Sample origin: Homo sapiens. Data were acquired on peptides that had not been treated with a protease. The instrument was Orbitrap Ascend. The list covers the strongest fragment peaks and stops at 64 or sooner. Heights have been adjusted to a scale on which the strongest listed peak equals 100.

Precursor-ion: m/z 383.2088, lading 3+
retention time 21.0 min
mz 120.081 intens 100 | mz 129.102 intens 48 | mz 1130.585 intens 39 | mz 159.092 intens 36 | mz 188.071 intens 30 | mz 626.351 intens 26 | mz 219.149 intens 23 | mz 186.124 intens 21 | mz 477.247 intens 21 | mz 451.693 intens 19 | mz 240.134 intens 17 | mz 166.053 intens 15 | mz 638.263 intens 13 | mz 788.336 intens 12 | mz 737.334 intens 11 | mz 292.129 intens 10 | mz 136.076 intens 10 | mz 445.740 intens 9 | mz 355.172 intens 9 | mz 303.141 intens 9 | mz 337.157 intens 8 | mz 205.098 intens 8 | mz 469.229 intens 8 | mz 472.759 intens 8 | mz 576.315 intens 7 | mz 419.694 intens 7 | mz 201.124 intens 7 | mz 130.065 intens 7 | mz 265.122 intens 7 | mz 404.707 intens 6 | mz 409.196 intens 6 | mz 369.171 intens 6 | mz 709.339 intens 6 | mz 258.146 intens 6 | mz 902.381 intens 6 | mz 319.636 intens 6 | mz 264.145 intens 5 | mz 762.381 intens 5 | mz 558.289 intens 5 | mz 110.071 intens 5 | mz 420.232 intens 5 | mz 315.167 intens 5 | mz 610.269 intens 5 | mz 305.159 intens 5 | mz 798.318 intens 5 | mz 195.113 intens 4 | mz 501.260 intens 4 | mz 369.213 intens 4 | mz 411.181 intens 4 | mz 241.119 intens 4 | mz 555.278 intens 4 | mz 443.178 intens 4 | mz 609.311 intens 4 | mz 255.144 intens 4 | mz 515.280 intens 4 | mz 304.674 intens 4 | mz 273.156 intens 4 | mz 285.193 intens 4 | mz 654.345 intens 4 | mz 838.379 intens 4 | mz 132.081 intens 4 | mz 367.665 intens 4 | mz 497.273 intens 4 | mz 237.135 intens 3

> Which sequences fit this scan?
KEKGEVGKSW
Probability correct: 0.99

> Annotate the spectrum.
immonium W at 159.092 | y1 at 205.098 | b2-H2O at 240.134 | b2-NH3 at 241.119 | GKS-H2O internal at 255.144 | b2 at 258.146 | GKS internal at 273.156 | VGK internal at 285.193 | y2 at 292.129 | EKG internal at 315.167 | b3-NH3 at 369.213 | y8 2+ at 445.740 | y4 at 477.247 | y9-H2O 2+ at 501.260 | b5-NH3 at 555.278 | y5 at 576.315 | b6-NH3 at 654.345 | y7 at 762.381